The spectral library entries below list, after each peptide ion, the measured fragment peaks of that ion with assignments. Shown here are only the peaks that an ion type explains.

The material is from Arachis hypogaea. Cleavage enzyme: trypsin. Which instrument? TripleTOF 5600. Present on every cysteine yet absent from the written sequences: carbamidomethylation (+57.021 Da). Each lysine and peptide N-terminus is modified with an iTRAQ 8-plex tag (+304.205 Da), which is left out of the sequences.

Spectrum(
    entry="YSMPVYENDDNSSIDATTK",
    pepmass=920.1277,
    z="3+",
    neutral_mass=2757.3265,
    x=[686.345, 882.472, 555.297, 839.493, 451.323, 537.299, 668.333, 468.283, 136.077, 305.214, 653.409, 724.451, 555.318, 468.267, 1174.560, 1039.599, 293.114, 1045.534],
    i=[100, 85, 84, 81, 73, 69, 59, 59, 53, 50, 50, 49, 48, 45, 44, 43, 33, 27],
    assignment=["b3", "b5", "y8-NH3^2", "y5", "y1", "b2-H2O", "b3-H2O", "b1", "imm Y", "tag ion", "y3", "y4", "b2", "y6-NH3^2", "b7", "y7", "int. YE", "b6"]
)
Confidence: confident

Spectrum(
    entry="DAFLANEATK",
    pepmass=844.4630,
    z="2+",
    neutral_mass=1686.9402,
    x=[1687.948, 638.338, 420.242, 451.310, 491.284, 751.426, 822.474, 1050.594, 1136.600, 937.531, 1268.700, 552.374, 835.947, 936.526],
    i=[100, 21, 20, 16, 9, 9, 7, 7, 7, 6, 6, 5, 5, 4],
    assignment=["p", "b3", "b1", "y1", "b2", "b4", "b5", "y7", "b8", "y6", "y9", "y2", "p-NH3^2", "b6"]
)
Confidence: confident